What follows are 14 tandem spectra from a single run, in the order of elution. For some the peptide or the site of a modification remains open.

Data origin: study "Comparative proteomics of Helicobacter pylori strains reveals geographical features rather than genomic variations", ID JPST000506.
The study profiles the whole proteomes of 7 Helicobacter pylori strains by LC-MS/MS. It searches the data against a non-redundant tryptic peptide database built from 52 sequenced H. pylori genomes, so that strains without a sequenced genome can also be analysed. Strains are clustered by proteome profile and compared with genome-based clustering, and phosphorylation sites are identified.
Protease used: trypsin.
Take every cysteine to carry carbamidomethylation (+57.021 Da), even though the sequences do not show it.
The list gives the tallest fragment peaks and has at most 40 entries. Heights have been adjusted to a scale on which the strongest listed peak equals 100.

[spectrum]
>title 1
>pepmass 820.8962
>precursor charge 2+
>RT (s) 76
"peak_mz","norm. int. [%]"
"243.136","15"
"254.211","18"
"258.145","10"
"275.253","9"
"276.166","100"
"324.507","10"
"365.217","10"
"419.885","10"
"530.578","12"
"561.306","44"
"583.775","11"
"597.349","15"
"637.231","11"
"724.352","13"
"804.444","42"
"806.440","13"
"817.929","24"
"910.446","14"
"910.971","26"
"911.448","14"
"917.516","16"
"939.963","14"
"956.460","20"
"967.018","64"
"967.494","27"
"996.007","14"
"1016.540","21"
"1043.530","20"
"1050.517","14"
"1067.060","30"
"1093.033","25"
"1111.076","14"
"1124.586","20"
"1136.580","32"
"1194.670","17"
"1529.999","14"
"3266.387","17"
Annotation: -
Rank 1: unassigned

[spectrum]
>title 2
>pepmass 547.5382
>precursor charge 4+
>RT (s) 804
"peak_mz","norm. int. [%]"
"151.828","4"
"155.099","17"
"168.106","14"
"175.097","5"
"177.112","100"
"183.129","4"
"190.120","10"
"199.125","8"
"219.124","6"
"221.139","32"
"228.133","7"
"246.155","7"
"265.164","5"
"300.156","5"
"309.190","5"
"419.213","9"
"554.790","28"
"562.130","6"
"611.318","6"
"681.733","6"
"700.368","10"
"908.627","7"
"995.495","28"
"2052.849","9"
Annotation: -
Rank 1: no peptide assigned

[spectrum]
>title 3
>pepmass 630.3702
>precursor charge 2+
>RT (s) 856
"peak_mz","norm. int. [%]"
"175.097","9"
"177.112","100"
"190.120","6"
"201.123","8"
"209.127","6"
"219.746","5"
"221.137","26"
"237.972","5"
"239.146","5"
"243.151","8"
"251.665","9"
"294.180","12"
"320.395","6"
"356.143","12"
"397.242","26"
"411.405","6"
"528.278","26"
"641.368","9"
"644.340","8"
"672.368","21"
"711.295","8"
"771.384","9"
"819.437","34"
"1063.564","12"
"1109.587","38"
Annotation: -
Rank 1: no confident match

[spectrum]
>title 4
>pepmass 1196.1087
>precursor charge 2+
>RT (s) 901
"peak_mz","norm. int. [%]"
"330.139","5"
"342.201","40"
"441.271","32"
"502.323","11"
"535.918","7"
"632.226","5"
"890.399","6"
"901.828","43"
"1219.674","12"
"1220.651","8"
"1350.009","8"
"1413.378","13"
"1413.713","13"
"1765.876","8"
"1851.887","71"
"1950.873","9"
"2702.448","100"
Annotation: 342.201 b3; 441.271 b4; 1851.887 y14; 1950.873 y15
Rank 1: VELVVFERIGY(ph)EEIQFKGR - 0.60

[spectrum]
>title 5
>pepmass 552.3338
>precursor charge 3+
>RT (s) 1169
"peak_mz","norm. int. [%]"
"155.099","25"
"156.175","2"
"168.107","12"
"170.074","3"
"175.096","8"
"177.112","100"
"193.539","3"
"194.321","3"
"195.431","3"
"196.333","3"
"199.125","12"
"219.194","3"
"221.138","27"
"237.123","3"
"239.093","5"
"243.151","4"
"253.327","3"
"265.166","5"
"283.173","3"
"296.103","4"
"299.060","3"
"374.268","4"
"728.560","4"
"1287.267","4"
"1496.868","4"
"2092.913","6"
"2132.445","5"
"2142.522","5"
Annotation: -
Rank 1: no peptide assigned

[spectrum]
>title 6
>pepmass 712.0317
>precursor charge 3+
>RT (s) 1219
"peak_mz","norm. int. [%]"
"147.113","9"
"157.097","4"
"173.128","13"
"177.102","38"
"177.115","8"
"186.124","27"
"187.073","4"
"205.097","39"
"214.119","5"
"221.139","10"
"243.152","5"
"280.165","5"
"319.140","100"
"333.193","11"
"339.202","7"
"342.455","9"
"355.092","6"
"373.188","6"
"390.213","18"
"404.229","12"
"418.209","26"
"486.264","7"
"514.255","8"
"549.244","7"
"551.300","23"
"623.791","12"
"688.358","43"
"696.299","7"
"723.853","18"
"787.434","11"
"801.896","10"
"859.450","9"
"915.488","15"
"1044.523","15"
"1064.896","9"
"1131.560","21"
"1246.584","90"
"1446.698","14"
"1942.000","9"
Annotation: -
Rank 1: not identified

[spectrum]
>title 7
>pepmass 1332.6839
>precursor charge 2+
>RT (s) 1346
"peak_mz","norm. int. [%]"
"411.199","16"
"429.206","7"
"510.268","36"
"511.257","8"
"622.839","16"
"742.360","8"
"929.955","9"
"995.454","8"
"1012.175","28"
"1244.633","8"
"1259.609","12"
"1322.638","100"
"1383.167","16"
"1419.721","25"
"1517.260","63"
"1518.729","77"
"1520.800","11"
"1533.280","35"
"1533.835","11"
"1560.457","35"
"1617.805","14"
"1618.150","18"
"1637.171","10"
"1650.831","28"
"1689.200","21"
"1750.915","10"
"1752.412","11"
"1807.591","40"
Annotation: -
Rank 1: no reliable match

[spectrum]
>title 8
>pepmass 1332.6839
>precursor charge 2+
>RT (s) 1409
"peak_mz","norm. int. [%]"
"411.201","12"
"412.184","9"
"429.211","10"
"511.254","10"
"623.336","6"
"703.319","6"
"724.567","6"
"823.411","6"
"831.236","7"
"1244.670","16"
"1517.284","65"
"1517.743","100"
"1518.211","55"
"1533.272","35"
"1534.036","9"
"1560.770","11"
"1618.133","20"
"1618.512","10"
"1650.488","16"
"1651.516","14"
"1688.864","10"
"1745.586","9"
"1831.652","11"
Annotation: -
Rank 1: unidentified

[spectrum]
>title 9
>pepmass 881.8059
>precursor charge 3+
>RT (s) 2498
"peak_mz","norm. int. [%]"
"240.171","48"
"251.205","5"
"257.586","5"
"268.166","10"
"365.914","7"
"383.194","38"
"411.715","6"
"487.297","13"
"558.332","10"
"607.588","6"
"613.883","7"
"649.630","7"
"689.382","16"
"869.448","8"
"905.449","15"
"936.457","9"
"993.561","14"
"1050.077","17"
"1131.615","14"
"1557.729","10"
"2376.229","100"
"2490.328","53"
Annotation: -
Rank 1: no confident match

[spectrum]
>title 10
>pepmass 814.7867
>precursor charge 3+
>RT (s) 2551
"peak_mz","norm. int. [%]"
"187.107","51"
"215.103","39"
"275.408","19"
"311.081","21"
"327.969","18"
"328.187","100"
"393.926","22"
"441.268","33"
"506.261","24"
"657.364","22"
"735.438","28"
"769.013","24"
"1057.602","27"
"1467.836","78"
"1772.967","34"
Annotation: 187.107 a2; 215.103 b2; 328.187 b3; 441.268 b4; 1467.836 b13
Rank 1: DVIINQKITDIVDNLSSAVSVAK - 0.60

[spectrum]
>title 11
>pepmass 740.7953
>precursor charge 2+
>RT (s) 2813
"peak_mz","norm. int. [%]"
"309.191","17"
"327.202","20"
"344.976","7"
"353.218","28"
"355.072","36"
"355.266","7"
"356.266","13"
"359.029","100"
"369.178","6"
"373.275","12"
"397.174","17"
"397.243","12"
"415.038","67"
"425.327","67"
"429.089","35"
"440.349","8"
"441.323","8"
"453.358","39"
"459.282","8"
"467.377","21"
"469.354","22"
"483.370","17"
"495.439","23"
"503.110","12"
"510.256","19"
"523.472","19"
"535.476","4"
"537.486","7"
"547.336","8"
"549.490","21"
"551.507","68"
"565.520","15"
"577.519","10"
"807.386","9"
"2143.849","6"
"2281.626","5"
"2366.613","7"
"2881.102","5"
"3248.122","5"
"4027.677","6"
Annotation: -
Rank 1: unassigned

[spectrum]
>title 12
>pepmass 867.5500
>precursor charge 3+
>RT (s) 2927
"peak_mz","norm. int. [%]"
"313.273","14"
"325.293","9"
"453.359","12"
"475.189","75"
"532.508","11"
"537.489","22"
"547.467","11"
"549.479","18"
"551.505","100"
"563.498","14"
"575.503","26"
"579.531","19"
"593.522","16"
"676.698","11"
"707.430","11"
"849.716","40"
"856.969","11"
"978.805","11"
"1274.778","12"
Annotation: -
Rank 1: no peptide assigned

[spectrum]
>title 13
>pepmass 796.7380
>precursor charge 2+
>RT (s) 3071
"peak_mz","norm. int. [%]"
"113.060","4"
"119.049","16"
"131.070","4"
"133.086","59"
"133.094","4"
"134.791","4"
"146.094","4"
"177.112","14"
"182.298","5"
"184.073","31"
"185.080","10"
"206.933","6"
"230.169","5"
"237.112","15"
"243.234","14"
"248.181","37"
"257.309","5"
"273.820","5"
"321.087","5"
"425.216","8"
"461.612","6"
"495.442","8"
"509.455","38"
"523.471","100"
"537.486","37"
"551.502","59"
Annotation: -
Rank 1: no peptide assigned

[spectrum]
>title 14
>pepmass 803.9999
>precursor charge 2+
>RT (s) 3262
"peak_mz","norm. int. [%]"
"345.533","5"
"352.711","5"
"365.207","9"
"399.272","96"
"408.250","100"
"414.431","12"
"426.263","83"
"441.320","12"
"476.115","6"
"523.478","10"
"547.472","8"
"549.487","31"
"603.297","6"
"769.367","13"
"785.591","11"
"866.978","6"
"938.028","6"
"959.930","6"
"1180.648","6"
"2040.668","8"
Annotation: -
Rank 1: none found